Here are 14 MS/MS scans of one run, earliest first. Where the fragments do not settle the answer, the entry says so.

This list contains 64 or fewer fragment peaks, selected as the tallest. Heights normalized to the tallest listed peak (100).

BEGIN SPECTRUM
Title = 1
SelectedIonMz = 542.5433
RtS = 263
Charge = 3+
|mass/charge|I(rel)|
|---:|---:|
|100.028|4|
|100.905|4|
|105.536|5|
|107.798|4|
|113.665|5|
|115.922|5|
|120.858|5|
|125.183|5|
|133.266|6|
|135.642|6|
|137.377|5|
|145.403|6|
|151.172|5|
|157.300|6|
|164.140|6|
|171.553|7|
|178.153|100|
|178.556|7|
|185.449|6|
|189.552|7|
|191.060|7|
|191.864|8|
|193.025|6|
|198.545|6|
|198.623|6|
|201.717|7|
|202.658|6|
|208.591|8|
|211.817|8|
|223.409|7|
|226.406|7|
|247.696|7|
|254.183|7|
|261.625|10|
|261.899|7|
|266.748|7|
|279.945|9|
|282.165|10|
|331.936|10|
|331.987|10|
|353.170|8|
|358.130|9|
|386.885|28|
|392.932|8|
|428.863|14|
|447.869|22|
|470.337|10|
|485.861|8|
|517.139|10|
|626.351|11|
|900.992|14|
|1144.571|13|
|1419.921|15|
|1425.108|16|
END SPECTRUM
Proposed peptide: not identified
Precursor neutral mass: 1624.608 Da

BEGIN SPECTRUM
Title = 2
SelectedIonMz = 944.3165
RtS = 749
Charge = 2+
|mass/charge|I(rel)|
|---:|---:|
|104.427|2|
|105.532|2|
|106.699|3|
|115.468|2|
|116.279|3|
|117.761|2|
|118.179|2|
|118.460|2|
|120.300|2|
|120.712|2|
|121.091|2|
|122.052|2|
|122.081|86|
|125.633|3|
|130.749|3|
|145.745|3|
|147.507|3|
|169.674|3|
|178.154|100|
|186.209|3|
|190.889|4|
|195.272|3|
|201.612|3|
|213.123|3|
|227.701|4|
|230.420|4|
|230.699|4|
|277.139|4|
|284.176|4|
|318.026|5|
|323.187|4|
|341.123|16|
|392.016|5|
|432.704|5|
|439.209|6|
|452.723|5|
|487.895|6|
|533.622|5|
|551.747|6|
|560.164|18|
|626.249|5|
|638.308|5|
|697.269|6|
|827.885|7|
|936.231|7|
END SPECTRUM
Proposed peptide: unknown
Precursor neutral mass: 1886.618 Da

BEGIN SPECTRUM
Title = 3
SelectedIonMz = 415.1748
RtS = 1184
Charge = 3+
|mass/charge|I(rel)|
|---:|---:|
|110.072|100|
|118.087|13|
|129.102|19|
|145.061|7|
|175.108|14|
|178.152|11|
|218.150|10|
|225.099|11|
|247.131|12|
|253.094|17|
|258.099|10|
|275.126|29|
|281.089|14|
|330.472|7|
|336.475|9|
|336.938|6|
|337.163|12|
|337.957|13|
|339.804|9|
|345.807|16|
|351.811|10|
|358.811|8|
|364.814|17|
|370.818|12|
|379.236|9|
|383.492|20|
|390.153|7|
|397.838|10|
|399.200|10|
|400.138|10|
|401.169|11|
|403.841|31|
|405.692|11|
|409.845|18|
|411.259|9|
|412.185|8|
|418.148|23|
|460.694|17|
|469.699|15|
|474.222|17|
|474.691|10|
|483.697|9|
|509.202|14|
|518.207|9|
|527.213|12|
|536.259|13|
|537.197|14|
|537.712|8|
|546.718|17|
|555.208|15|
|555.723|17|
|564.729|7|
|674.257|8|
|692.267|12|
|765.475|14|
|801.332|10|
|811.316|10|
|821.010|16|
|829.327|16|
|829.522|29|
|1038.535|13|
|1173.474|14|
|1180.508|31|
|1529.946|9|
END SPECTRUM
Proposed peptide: DHHHHHHSAE 0.65
Precursor neutral mass: 1242.503 Da
Ion assignments: 253.094: b2, 390.153: b3, 527.213: b4, 801.332: b6, 401.169: b6(2+), 469.699: b7(2+), 509.202: b4-H2O, 460.694: b7-H2O(2+), 225.099: a2, 412.185: int HHH, 110.072: H immonium

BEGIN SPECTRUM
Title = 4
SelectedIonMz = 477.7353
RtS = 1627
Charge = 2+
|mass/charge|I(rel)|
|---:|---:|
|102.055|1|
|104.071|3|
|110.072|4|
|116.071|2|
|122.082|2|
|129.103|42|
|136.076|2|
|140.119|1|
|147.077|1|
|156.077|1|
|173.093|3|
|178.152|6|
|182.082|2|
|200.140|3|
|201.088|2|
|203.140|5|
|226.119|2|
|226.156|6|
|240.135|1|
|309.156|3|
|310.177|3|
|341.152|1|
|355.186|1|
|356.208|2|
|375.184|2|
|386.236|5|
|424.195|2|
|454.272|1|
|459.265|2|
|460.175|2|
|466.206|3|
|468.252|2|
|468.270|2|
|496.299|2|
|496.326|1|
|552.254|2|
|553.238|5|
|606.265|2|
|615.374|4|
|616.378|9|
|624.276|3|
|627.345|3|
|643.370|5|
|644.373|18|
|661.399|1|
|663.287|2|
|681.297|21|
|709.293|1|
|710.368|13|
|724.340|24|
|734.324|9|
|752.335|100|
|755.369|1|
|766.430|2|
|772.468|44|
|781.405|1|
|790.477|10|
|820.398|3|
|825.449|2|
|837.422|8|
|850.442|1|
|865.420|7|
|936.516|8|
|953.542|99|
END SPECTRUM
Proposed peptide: AEQHSAGAIA 0.98
Mods: none | Theoretical neutral mass: 953.4567 Da | Error: -0.6 ppm | Precursor neutral mass: 953.456 Da
Ion assignments: 203.140: y2, 201.088: b2, 466.206: b4, 553.238: b5, 624.276: b6, 681.297: b7, 341.152: b7(2+), 752.335: b8, 865.420: b9, 606.265: b6-H2O, 663.287: b7-H2O, 734.324: b8-H2O, 173.093: a2, 724.340: a8, 837.422: a9, 424.195: int QHSA, 102.055: E immonium, 110.072: H immonium

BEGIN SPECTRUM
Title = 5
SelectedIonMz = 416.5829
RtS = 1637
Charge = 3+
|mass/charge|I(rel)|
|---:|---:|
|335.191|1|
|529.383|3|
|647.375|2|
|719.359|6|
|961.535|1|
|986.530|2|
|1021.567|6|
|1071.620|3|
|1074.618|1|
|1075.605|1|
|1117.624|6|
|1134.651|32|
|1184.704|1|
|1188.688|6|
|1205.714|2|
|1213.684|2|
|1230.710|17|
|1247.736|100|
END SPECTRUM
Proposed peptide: RRYQDKRLL 0.60
Precursor neutral mass: 1246.727 Da
Ion assignments: 529.383: y4, 719.359: b5, 1074.618: y8-NH3, 986.530: b7-NH3, 1247.736: p

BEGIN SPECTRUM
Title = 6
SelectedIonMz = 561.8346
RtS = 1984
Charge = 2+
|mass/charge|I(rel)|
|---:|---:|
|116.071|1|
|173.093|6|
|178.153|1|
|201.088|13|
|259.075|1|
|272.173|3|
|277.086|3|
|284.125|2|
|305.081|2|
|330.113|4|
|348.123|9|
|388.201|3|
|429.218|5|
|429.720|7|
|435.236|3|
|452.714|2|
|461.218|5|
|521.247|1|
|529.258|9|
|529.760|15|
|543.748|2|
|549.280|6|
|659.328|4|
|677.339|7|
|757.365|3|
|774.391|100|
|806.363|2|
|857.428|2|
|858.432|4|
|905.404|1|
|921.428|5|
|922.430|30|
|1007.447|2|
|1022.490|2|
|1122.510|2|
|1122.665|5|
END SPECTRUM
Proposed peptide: none found
Precursor neutral mass: 1121.655 Da
Part of the spectrum fits: AEM(ox)PQNYRP, 2+, precursor 561.25. Ions: 116.071: y1, 201.088: b2, 272.173: y2, 348.123: b3, 435.236: y3, 549.280: y4, 677.339: y5, 774.391: y6, 921.428: y7

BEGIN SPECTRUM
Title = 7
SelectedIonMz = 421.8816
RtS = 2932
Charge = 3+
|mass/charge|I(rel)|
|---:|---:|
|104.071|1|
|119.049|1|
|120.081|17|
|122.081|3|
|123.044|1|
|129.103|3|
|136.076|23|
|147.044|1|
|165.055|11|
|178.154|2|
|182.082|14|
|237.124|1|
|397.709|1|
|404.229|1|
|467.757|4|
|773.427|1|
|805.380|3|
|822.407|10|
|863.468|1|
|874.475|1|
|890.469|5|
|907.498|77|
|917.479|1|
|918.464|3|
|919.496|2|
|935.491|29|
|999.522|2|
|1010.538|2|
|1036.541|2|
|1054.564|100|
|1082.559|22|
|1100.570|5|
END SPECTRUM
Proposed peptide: YTMRRGGLFY 0.98
Mods: none | Theoretical neutral mass: 1262.6230 Da | Error: -0.0 ppm | Precursor neutral mass: 1262.623 Da
Ion assignments: 182.082: y1, 999.522: y8, 1100.570: y9, 822.407: b7, 935.491: b8, 1082.559: b9, 805.380: b7-NH3, 917.479: b8-H2O, 918.464: b8-NH3, 237.124: a2, 907.498: a8, 1054.564: a9, 120.081: F immonium, 136.076: Y immonium

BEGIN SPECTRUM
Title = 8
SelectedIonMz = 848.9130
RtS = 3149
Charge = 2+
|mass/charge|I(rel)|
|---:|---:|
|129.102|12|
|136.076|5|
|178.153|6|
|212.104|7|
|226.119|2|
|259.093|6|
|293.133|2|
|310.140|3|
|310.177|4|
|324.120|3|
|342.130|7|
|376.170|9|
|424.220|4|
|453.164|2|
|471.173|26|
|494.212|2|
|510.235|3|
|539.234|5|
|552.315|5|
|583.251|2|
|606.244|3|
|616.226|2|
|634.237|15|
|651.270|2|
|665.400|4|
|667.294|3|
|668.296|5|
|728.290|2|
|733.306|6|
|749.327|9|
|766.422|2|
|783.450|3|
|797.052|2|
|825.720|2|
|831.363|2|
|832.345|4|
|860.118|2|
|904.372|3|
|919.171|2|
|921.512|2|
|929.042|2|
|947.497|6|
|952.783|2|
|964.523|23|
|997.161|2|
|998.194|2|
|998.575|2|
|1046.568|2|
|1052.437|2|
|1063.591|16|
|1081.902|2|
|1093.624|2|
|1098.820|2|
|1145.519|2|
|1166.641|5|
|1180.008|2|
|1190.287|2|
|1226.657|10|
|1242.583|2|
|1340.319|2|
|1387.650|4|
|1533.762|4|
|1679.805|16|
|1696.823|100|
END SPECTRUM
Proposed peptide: (pyro)-QTEEYVNGQLKNKY 0.99
Mods: cyclisation to pyroglutamate on the N-terminus | Theoretical neutral mass: 1695.8104 Da | Error: +0.6 ppm | Precursor neutral mass: 1695.811 Da
Ion assignments: 310.177: y2, 424.220: y3, 552.315: y4, 665.400: y5, 964.523: y8, 1063.591: y9, 1226.657: y10, 342.130: b3, 471.173: b4, 634.237: b5, 733.306: b6, 904.372: b8, 1145.519: b10, 1387.650: b12, 947.497: y8-NH3, 1046.568: y9-NH3, 324.120: b3-H2O, 453.164: b4-H2O, 616.226: b5-H2O, 606.244: a5, 1696.823: p, 136.076: Y immonium

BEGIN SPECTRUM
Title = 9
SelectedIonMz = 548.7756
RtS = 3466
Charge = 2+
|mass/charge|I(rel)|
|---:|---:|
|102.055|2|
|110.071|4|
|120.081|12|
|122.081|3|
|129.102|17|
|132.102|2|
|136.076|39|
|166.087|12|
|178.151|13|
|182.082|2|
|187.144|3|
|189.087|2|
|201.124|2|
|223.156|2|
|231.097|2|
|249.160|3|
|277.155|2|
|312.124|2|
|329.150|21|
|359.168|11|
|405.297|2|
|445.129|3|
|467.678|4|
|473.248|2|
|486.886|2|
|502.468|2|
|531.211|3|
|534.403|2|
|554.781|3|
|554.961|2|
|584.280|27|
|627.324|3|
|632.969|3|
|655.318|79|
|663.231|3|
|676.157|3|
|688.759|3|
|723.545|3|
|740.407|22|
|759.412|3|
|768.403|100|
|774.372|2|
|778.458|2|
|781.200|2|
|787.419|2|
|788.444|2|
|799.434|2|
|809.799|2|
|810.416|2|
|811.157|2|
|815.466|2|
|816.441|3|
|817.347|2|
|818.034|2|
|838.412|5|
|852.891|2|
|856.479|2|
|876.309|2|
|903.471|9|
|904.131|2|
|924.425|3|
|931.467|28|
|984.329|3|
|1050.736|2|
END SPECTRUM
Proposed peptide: RSDPQALYF 0.90
Mods: none | Theoretical neutral mass: 1095.5349 Da | Error: +1.6 ppm | Precursor neutral mass: 1095.537 Da
Ion assignments: 166.087: y1, 329.150: y2, 359.168: b3, 584.280: b5, 655.318: b6, 768.403: b7, 931.467: b8, 627.324: a6, 740.407: a7, 903.471: a8, 249.160: int LY-CO, 277.155: int LY, 120.081: F immonium, 136.076: Y immonium

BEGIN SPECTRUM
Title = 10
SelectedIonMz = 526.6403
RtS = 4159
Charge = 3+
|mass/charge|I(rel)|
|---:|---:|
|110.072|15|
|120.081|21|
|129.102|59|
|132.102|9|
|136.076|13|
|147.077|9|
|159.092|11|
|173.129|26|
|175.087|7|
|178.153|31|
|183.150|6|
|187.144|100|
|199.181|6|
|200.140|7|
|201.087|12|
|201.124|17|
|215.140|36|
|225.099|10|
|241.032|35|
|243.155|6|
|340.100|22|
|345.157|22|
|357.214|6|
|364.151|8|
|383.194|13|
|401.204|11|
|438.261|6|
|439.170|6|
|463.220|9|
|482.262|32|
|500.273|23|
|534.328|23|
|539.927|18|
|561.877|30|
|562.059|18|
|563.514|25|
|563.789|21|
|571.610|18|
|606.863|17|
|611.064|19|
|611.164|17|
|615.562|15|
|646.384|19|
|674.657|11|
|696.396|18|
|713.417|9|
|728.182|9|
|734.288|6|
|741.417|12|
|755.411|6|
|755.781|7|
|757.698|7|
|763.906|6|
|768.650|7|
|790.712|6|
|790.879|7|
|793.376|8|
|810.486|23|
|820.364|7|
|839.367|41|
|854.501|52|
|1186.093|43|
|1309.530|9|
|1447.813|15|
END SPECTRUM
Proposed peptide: unknown
Precursor neutral mass: 1576.899 Da

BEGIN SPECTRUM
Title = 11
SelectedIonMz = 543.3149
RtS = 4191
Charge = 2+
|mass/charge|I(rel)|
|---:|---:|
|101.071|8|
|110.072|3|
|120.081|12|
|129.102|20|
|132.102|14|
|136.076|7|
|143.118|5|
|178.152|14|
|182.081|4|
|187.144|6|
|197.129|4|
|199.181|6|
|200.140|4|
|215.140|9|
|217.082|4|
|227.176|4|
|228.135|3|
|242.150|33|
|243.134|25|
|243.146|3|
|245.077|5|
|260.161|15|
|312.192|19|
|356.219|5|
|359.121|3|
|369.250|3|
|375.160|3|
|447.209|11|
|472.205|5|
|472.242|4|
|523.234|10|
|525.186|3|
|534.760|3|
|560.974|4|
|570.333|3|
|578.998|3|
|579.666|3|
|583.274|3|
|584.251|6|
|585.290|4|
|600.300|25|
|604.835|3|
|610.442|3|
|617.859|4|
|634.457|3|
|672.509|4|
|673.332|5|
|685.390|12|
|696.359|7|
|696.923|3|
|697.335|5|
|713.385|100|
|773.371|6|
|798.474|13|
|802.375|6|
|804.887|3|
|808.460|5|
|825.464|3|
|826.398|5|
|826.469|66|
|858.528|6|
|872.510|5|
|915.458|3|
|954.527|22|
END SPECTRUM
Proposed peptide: KLDDQILQL 0.95
Mods: none | Theoretical neutral mass: 1084.6128 Da | Error: +2.2 ppm | Precursor neutral mass: 1084.615 Da
Ion assignments: 132.102: y1, 260.161: y2, 472.242: b4, 600.300: b5, 713.385: b6, 826.469: b7, 954.527: b8, 242.150: y2-H2O, 243.134: y2-NH3, 356.219: y3-NH3, 583.274: b5-NH3, 696.359: b6-NH3, 808.460: b7-H2O, 685.390: a6, 798.474: a7, 199.181: int IL-CO, 227.176: int IL, 359.121: int DDQ, 472.205: int LDDQ, 101.071: Q immonium

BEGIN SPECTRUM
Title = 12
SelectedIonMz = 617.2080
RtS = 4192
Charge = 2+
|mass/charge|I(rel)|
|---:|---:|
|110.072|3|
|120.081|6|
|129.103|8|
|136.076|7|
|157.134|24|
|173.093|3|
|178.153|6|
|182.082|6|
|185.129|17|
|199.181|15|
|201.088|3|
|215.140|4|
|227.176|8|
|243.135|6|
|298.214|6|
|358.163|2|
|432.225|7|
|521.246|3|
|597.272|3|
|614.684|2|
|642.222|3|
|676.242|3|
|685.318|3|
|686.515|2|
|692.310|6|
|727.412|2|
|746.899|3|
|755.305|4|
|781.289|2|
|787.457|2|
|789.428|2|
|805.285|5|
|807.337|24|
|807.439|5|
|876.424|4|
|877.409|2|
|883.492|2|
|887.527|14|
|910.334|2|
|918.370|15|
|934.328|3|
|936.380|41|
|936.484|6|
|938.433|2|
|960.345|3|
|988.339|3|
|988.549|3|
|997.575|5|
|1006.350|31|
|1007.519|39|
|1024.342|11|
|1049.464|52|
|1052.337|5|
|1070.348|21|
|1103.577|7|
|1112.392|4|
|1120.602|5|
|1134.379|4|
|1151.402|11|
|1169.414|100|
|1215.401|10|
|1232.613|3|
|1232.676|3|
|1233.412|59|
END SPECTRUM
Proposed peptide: not identified
Precursor neutral mass: 1232.401 Da

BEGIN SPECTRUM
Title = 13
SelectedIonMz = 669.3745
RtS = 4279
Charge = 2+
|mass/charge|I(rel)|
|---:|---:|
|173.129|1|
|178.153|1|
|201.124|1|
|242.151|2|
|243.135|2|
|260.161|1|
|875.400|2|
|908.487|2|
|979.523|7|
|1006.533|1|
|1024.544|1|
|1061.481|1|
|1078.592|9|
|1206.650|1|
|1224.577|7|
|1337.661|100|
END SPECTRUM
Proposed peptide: SLLGLTHGEAVQL 0.99
Mods: none | Theoretical neutral mass: 1336.7351 Da | Error: -0.5 ppm | Precursor neutral mass: 1336.734 Da
Ion assignments: 260.161: y2, 1024.544: y10, 201.124: b2, 908.487: b9, 979.523: b10, 1078.592: b11, 1206.650: b12, 242.151: y2-H2O, 243.135: y2-NH3, 1006.533: y10-H2O, 173.129: a2

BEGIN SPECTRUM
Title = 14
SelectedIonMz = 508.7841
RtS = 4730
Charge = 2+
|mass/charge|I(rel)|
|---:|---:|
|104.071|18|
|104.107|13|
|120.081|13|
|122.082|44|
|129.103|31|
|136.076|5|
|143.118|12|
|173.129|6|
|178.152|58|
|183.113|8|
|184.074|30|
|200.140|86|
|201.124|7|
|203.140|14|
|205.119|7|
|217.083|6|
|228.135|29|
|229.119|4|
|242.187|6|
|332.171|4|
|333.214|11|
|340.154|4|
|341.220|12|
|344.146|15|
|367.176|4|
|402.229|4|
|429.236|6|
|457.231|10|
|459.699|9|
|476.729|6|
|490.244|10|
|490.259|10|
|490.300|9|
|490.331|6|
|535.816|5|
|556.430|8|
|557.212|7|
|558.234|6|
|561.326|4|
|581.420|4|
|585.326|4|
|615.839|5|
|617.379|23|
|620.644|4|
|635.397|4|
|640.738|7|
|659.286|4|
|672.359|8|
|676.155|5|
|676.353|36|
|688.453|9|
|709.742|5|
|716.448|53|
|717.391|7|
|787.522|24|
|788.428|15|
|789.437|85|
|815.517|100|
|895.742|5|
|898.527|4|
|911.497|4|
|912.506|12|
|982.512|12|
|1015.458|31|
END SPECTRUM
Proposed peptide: NLLDDLKSV 0.55; or NLLDVEKVS 0.35
More than one sequence is compatible with the scan.
Precursor neutral mass: 1015.554 Da
Ion assignments for the leading candidate: 205.119: y2, 333.214: y3, 561.326: y5, 676.353: y6, 789.437: y7, 228.135: b2, 341.220: b3, 200.140: a2, 344.146: int LDD, 457.231: int LLDD

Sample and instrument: The biological material was derived from Homo sapiens. Experimental condition: strain: HCT116; material: colon cancer cells. A protease was not used on the sample before the peptides were measured. Acquisition instrument: Orbitrap Fusion Lumos.